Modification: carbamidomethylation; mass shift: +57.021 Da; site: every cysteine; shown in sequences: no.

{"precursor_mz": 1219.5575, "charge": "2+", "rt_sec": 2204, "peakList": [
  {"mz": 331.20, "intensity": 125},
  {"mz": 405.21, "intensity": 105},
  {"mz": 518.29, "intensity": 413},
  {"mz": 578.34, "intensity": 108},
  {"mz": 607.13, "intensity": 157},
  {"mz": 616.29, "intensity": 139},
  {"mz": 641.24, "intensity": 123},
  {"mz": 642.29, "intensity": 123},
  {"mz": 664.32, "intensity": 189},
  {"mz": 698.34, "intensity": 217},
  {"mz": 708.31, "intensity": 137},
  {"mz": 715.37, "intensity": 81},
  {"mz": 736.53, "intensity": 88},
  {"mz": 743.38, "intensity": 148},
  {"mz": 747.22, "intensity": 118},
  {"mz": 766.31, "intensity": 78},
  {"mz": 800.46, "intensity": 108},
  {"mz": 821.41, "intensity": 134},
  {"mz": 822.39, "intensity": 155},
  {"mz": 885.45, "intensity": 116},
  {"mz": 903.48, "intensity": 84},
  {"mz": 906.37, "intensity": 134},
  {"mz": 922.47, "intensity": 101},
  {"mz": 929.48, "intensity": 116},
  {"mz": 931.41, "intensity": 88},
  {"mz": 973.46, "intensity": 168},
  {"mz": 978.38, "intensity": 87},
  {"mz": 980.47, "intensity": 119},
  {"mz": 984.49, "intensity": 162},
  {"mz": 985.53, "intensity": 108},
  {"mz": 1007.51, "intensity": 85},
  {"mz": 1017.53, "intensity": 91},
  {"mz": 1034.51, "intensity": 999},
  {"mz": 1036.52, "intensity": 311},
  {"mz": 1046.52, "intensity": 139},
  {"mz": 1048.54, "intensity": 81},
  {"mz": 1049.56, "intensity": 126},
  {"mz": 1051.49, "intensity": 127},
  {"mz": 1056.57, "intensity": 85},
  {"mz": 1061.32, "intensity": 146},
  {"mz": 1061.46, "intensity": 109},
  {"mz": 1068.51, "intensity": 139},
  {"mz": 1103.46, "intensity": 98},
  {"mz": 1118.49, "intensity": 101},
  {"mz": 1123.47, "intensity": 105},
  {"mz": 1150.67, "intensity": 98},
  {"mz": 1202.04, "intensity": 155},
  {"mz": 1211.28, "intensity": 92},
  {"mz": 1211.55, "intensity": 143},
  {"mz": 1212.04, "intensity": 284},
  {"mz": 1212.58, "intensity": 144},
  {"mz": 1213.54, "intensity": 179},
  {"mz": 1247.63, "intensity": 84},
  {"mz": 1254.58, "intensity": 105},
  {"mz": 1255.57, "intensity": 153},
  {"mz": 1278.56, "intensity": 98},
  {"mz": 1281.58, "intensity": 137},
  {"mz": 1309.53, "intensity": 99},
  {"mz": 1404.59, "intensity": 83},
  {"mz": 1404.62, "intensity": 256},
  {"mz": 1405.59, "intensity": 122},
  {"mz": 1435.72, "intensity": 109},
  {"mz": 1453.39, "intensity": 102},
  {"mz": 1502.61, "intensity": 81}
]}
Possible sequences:
1) LQYISSEVNPPSDETDSSSAPSK, 0.65
Precursor neutral mass: 2437.100 Da
Peaks accounted for:
  331.20 y3
  1123.47 y11
  1404.62 y14
  405.21 b3
  518.29 b4
  821.41 b7
  1034.51 b9

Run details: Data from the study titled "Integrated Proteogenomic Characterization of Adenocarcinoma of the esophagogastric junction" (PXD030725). Sample species: Homo sapiens. Digestion of the proteins employed trypsin. MS instrument: autoflex.